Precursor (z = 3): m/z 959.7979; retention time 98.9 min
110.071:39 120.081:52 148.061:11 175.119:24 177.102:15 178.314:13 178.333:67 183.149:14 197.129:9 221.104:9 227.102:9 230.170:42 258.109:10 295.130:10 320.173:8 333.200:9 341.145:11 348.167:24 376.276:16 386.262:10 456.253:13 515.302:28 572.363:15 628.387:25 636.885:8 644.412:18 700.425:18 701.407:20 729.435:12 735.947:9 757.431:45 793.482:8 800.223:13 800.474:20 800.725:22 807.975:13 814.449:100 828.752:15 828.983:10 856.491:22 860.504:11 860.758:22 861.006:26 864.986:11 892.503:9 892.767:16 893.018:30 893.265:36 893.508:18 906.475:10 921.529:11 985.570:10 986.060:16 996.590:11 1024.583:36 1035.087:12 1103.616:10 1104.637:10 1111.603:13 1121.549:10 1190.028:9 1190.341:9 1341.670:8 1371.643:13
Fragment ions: y1 +E (148.061), y2 +F (295.130), b2 +(tmt)-GV (386.262), b3 +E (515.302), b4 +I (628.387), b5 +E (757.431), b6 +G (814.449), b8 +PL (1024.583), a5 (729.435), a8 (996.590), immonium H (110.071), immonium F (120.081), tag ion (230.170)
Likeliest peptide: (tmt)-GVEIEGPLSTETNWDIAHM(ox)ISGFE (prob. 0.90)
Mods: a TMT 6/10/11-plex tag on the N-terminus and oxidation on M19 | Elemental formula: C124[13C]4H194N29[15N]O43S | Mass error: -0.8 ppm | Explained intensity: 35% | Backbone bonds with an ion: 8 of 23 | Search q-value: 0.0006 | Protein's organism: Homo sapiens | Precursor neutral mass: 2876.372 Da

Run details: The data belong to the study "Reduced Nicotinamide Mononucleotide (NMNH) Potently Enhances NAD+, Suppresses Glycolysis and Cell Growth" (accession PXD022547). Sampled organism(s): Homo sapiens. Sample details: material: cultured cells. Enzyme: trypsin. Measured on Orbitrap Fusion Lumos (HCD).